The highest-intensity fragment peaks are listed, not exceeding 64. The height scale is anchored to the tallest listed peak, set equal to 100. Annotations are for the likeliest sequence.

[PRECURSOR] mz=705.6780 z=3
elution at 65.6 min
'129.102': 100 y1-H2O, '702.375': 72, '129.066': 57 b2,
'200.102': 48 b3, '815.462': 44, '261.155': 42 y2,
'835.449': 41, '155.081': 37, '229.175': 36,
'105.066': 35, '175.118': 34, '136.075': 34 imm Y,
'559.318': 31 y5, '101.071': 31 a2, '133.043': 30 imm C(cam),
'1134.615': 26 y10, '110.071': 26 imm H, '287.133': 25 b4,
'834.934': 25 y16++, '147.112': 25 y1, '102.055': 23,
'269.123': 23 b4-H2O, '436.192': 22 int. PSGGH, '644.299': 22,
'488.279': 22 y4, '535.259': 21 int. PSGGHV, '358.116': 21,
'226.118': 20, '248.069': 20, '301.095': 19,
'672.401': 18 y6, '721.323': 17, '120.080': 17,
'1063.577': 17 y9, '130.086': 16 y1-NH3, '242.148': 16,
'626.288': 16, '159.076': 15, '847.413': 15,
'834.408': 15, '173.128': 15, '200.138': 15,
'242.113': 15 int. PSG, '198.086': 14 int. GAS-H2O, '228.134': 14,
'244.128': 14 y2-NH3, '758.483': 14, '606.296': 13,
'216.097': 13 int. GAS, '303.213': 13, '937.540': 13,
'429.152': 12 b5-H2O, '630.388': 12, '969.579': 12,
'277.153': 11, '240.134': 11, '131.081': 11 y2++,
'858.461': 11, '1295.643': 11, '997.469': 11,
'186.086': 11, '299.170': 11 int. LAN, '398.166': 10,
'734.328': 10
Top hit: AGASC[Carbamidomethyl]PSGGHVADIYLANINK, probability 99%
Molecular formula: C90H143N27O30S | Calculated monoisotopic mass: 2114.0215 Da | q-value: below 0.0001 | Measured neutral mass: 2114.012 Da

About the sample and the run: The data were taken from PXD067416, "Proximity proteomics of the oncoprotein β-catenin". Biological source: Homo sapiens. The sample: strain: HEK293T; material: cells, streptavidin pull-down of biotinylated proteins; treatment: biotin; dose: 500 µM biotin; time: 3 h biotin labelling; medium: DMEM with 10% fetal bovine serum. The digesting enzyme was trypsin. Instrument: LTQ Orbitrap Velos, HCD.